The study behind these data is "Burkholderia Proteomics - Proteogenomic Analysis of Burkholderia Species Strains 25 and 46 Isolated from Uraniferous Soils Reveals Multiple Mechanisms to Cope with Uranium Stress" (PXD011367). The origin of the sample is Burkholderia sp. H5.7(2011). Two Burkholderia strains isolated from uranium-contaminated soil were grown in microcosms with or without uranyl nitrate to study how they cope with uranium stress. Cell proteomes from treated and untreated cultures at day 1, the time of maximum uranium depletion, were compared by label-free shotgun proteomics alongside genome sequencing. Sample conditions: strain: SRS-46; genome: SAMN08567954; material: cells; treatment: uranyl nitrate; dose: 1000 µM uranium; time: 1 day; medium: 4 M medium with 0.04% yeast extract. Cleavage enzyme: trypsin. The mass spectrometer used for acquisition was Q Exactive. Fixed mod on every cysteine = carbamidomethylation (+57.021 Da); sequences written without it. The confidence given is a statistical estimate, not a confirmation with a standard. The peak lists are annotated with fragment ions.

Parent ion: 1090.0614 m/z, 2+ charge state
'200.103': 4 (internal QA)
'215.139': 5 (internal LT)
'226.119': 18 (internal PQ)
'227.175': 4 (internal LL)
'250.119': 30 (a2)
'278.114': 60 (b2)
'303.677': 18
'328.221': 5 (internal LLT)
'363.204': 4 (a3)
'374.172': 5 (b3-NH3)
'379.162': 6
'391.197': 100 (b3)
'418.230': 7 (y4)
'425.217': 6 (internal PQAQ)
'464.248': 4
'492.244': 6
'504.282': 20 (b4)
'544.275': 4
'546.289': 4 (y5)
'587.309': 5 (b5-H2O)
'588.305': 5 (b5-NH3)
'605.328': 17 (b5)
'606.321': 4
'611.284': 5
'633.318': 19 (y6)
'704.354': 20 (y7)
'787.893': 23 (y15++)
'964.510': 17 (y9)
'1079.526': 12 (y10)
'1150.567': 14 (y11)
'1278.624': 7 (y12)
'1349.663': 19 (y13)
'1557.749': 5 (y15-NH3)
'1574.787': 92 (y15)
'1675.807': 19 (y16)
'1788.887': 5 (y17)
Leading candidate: NYLLTPQAQADFLASQGVDK, secure
PTMs: none; Monoisotopic mass: 2178.0957 Da; Matched intensity: 92%; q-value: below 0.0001; Precursor neutral mass: 2178.108 Da